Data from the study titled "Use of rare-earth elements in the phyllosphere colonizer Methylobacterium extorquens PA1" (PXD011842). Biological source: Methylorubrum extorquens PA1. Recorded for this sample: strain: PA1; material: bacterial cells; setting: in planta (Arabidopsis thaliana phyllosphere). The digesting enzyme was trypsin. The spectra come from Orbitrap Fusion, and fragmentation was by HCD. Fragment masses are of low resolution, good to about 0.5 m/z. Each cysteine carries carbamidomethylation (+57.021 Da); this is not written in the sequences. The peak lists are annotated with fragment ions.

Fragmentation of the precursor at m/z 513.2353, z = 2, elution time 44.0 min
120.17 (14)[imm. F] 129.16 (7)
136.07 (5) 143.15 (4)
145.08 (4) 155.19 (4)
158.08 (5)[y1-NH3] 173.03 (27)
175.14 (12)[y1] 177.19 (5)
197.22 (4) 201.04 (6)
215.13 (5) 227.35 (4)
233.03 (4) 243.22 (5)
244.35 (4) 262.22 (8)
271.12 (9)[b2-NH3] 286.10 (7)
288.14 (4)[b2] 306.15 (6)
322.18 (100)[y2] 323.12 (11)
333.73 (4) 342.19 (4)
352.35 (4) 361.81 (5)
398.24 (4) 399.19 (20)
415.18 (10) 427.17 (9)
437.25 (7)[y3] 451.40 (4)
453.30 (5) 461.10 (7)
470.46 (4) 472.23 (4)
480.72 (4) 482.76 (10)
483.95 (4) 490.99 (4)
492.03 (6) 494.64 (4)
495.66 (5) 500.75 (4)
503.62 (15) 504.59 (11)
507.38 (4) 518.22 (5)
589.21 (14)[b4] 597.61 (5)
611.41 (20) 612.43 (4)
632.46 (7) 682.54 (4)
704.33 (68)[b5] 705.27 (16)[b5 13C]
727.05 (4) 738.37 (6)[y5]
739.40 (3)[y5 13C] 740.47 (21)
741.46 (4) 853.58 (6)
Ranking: {"MRWDDFR": "95%"}
PTMs: none | Chemical formula: C45H64N14O12S | Calculated mass: 1024.4549 Da | Bonds covered: 4 of 6 | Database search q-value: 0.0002